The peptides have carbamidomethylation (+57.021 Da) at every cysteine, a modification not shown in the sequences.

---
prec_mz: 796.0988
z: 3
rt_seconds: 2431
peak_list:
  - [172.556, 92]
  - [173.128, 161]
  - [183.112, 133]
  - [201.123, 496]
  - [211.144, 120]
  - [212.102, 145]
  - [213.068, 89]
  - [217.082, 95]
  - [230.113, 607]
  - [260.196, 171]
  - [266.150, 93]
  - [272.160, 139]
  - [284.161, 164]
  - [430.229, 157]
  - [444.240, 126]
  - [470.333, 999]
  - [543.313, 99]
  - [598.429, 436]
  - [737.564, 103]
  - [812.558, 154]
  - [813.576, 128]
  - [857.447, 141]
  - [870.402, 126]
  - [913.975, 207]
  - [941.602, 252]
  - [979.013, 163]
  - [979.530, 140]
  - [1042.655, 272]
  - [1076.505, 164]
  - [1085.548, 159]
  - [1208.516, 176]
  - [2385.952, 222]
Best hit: VTTQIQNSSEQQTETIKPILK, good, 90%
Calculated mass: 2385.2751 Da
Mass error: -0.2 ppm
Share of listed intensity explained: 69%
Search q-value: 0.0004
Neutral mass: 2385.275 Da
Order taken from the database: V1-T2, T3-Q4, Q6-Q12, T15-I16, P18-I19, L20-K21
Peak labels:
173.128  a2
183.112  b2-H2O
201.123  b2
211.144  int(PI)
212.102  int(TQ-H2O)
217.082  int(SE)
230.113  int(TQ)
260.196  y2
284.161  b3-H2O
430.229  b4
470.333  y4
543.313  b5
598.429  y5
812.558  y7
913.975  y16-NH3²⁺
941.602  y8
1042.655  y9

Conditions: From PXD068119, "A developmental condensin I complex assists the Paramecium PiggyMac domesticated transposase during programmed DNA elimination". The analysed material came from Paramecium tetraurelia. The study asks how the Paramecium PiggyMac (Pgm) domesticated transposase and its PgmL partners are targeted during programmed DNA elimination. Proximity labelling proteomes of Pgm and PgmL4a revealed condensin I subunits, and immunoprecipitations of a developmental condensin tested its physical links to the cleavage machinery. Protein digestion was performed with trypsin. Instrument: timsTOF Pro 2.